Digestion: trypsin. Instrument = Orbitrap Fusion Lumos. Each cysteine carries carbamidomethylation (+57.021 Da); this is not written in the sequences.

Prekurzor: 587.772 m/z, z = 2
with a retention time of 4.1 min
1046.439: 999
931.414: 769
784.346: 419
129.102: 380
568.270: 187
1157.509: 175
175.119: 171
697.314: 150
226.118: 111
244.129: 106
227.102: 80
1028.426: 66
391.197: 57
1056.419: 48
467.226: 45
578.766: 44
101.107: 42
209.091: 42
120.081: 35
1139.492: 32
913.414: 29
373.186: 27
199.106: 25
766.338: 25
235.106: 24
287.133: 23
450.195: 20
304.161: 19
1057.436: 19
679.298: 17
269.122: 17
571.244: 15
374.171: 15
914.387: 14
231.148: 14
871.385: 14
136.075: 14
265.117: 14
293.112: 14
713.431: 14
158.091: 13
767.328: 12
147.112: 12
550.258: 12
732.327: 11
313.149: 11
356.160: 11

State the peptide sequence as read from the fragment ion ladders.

With m/z 587.772 and charge 2+, the precursor has a neutral mass of 1173.529 Da.

Start at 19.018 (water plus a proton) and follow the y series from the C-terminus:
y1 175.119: +156.101 = R
y2 304.161: +129.042 = E
y3 467.226: +163.065 = Y
y4 568.270: +101.044 = T
y5 697.314: +129.044 = E
y6 784.346: +87.032 = S
y7 931.414: +147.068 = F
y8 1046.439: +115.025 = D
From: last y ion; to: whole peptide (MH+); difference: 128.10 = K

The b-ion series, read from the N-terminus, with a start of 1.007 (one proton):
b2 244.129: +243.122 = maybe D + K, or R + S; order not shown
b3 391.197: +147.068 = F
b? 871.385: +480.188 = a gap, not read here
Step from the final b ion to the whole peptide (MH+ - H2O): 285.14 = maybe E + R, or V + W; order not shown

Calculated mass 1173.530 Da; matched peptide KDFSETYER.

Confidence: 0.99
Interpreted peaks:
a1: 101.11
imm F: 120.08
imm Y: 136.08
y1-NH3: 158.09
y1: 175.12
b2-H2O: 226.12
b2-NH3: 227.10
int FS: 235.11
b2: 244.13
int TY: 265.12
y2-NH3: 287.13
int YE: 293.11
y2: 304.16
b3-H2O: 373.19
b3-NH3: 374.17
b3: 391.20
y3-NH3: 450.20
y3: 467.23
y4-H2O: 550.26
y4: 568.27
precursor-H2O^2: 578.77
y5-H2O: 679.30
y5: 697.31
y6-H2O: 766.34
y6: 784.35
b7: 871.39
y7-NH3: 914.39
y7: 931.41
y8-H2O: 1028.43
y8: 1046.44